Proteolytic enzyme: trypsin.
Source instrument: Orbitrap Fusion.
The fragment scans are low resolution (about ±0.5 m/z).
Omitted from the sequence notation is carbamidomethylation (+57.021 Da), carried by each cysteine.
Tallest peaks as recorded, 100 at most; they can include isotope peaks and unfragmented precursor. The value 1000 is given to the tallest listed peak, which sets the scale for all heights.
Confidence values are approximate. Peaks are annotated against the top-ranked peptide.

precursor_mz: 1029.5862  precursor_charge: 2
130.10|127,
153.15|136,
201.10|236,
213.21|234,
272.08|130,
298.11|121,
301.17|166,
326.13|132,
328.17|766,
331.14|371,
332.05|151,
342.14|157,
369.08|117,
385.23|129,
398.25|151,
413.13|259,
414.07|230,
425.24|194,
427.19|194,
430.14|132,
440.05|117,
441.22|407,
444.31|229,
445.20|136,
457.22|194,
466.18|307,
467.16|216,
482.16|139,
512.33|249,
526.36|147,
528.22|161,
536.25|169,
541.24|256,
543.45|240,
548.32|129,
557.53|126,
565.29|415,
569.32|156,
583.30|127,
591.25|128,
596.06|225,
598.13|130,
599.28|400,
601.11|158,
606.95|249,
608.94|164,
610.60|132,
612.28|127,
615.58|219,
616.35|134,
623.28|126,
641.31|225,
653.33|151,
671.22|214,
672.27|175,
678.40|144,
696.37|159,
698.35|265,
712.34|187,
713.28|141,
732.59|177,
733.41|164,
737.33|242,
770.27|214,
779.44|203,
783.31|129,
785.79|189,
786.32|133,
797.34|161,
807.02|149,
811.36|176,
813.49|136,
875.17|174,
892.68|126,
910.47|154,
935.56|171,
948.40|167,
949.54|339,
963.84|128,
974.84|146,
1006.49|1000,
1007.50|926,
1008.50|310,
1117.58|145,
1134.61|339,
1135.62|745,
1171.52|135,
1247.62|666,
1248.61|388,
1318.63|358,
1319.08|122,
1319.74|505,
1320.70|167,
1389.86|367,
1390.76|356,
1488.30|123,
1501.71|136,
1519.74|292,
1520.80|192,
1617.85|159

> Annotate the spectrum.
466.18: y3 +QYR
565.29: y4 +V
678.40: y5 +L
779.44: y6 +T
949.54: y8 +GL
1006.49: y9 +G
1134.61: y10 +Q
1247.62: y11 +L
1318.63: y12 +A
1389.86: y13 +A
1617.85: y15 +VE
213.21: b2 +LV
328.17: b3 +D
441.22: b4 +I
811.36: b8
1117.58: y10-NH3
512.33: a5
641.31: a6
712.34: a7
1248.61: y11 M+1
1390.76: y13 M+1

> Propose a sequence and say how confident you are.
{"LVDIVEAALQGGLTLVQYR": "high, 99%"}

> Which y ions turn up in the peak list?
y3, y4, y5, y6, y8, y9, y10, y11, y12, y13 and y15.

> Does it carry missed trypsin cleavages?
Zero missed sites.

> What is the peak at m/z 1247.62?
m/z 1247.62 is assigned as y11, that is, the last 11 residues (LQGGLTLVQYR), charge 1+.

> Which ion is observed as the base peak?
m/z 1006.49 corresponds to y9, i.e. the last 9 residues (GGLTLVQYR), charge 1+.